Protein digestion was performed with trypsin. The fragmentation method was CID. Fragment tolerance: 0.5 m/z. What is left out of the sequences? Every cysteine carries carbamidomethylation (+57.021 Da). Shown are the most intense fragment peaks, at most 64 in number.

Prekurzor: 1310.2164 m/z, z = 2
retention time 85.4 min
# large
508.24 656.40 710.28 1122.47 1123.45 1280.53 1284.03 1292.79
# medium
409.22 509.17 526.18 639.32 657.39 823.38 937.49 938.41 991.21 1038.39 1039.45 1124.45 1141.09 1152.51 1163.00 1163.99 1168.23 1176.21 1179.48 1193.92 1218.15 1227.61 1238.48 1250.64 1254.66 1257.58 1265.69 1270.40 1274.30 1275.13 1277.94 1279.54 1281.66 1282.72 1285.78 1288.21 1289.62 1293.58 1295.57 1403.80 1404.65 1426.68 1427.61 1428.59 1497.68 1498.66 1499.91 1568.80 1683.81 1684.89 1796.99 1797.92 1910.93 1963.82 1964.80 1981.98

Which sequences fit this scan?
- [Gln->pyro-Glu]-QTITVLALNNAAMGSLTSGHPLSVIK: high

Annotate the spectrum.
b4-18 (409.22), b5-18 (508.24), b5 (526.18), b6 (639.32), y6 (656.40), y6 M+1 (657.39), b7 (710.28), b8 (823.38), y9 or b9 (937.49), y20(2+) (991.21), y10 (1038.39), b11 (1122.47), b11 M+1 (1123.45), y12 (1238.48), y25(2+) (1254.66), y13 (1295.57), y14 (1426.68), y15 (1497.68), y15 M+1 (1498.66), y16 (1568.80), y18 (1796.99), b20 (1963.82)

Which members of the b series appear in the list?
b5, b6, b7, b8, b11 and b20.

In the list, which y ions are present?
y6, y10, y12, y13, y14, y15, y16, y18, y20 and y25.

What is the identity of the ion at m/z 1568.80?
m/z 1568.80 is y16: the last 16 residues (AAMGSLTSGHPLSVIK), charge 1+.